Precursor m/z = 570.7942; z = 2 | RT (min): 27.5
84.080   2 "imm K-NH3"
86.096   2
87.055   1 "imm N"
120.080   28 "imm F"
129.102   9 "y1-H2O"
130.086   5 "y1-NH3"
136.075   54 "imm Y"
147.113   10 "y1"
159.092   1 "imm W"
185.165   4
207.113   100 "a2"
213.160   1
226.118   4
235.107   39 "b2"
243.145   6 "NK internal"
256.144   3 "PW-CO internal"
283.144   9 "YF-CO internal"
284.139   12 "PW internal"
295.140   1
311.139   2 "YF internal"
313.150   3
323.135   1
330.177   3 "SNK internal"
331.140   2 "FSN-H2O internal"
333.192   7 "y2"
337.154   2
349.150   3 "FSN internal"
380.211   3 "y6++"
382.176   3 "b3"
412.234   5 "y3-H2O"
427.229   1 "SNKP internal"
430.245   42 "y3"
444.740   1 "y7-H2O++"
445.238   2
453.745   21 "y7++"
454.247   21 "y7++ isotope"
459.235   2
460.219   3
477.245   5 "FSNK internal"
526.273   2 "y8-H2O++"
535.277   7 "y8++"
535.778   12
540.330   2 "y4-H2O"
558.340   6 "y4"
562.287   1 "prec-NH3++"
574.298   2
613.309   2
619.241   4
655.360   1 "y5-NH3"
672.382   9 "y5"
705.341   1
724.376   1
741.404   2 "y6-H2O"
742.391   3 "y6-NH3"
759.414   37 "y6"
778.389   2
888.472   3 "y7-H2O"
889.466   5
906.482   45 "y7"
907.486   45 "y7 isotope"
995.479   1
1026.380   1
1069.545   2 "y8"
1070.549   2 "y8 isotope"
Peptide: AYFSNKPWK [confident, 99%]
Modifications: none; Monoisotopic mass: 1139.5764 Da; Explained intensity: 91%; Bond coverage: 8 of 8; Stretches of unproven order: none

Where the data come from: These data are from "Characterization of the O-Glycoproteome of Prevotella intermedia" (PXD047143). The sample was sourced from Prevotella intermedia ATCC 25611 = DSM 20706. Sample conditions: strain: ATCC 25611. The sample was digested using trypsin. The instrument was Orbitrap Fusion Lumos.